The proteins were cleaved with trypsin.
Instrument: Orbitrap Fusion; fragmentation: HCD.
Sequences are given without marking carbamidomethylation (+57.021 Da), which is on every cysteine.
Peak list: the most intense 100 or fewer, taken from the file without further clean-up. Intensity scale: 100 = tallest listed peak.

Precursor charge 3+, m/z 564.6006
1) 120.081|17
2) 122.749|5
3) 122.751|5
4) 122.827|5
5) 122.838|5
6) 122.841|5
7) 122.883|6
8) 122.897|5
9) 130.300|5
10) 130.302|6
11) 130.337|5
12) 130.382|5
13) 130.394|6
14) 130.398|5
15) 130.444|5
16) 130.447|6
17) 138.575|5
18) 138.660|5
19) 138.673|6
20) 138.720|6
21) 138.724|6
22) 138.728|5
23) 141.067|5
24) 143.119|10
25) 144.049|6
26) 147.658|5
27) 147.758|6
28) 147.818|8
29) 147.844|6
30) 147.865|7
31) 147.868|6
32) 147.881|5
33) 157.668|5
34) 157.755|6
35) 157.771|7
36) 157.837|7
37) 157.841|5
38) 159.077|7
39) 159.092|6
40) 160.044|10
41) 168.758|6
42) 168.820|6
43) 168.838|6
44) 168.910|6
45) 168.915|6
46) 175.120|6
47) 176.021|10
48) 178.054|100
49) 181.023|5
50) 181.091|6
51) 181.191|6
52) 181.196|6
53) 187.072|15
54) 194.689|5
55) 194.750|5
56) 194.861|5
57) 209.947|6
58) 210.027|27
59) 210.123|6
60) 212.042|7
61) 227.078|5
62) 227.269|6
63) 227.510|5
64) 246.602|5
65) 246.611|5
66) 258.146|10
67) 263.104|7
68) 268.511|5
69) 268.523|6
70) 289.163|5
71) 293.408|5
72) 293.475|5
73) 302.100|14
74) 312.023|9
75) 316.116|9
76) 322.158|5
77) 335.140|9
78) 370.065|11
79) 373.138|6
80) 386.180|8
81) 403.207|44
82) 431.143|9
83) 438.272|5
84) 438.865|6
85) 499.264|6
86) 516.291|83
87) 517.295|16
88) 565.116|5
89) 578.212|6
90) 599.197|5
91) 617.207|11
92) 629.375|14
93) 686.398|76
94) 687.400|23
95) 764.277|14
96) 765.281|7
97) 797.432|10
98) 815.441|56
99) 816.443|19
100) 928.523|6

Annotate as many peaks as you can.
y1+ = 175.120; y2+ = 289.163; y3+ = 403.207; y4+ = 516.291; y5+ = 629.375; y6+ = 686.398; y7+ = 815.441; y8+ = 928.523; b2+ = 187.072; b3+ = 302.100; b4+ = 373.138; b6+ = 617.207; b7+ = 764.277; y3-NH3+ = 386.180; y4-NH3+ = 499.264; y7-H2O+ = 797.432; b6-H2O+ = 599.197; a2+ = 159.077; DAE internal = 316.116; DDAE internal = 431.143; imm(F) = 120.081; y4+ isotope = 517.295; y6+ isotope = 687.400; b7+ isotope = 765.281; y7+ isotope = 816.443

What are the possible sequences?
ADDAEDFIEGIINNR (confidence 99%)

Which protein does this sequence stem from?
Tetratricopeptide repeat protein (KsCSTR_05570, A0A2C9CEW8, Kuenenia stuttgartiensis), residues 308 to 322; the same sequence is also encoded elsewhere (other genes: 1).

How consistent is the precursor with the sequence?
Against the calculated m/z of 564.6006, the error is +0.1 ppm.